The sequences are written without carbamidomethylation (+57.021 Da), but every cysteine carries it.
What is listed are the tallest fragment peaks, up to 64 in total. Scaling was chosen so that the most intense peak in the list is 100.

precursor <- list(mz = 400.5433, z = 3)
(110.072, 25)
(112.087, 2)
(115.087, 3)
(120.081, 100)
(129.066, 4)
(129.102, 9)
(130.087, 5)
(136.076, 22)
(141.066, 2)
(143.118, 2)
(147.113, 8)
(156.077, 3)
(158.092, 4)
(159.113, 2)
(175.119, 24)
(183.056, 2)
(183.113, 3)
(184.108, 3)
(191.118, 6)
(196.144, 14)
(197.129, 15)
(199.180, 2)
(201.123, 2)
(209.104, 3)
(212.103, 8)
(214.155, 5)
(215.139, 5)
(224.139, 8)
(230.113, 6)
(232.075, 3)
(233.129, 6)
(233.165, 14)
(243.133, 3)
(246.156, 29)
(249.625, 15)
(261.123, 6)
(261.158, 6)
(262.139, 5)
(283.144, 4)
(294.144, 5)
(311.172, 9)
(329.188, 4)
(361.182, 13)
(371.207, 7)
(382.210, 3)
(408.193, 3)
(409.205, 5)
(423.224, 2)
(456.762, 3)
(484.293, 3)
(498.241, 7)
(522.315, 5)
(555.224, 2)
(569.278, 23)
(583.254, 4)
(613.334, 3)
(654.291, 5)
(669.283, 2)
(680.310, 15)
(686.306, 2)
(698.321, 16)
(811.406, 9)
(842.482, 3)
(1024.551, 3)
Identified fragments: y1 = 175.119, y2 = 246.156, y3 = 361.182, y4 = 498.241, y4++ = 249.625, y5 = 569.278, y6 = 698.321, y7 = 811.406, y1-NH3 = 158.092, y6-H2O = 680.310, b2-H2O = 224.139, b3-H2O = 371.207, b4-H2O = 484.293, b5-H2O = 613.334, a2 = 214.155, int. AH = 209.104, int. LE-CO = 215.139, int. LF-CO = 233.165, int. LE = 243.133, int. LF = 261.158, imm(H) = 110.072, imm(R-NH3) = 112.087, imm(F) = 120.081
First choice: QLFLEAHDAR (99%)
Formula: C53H82N16O16
Monoisotopic mass: 1198.6095 Da
Backbone bonds with an ion: 7 of 9
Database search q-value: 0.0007
Observed mass: 1198.608 Da
Order not shown by the fragments: Q1-F3

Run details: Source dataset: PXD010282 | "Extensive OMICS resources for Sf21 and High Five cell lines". The study covers Spodoptera frugiperda and Trichoplusia ni. Sample details: strain: Sf21; material: cells; extract: tryptic peptides, high pH reversed-phase prefractionated; method: MaxQuant Andromeda peak list, HCD FTMS. Digestion was done with trypsin. These are deconvoluted peaks, so an ion of higher charge, the precursor included, can appear at its 1+ m/z.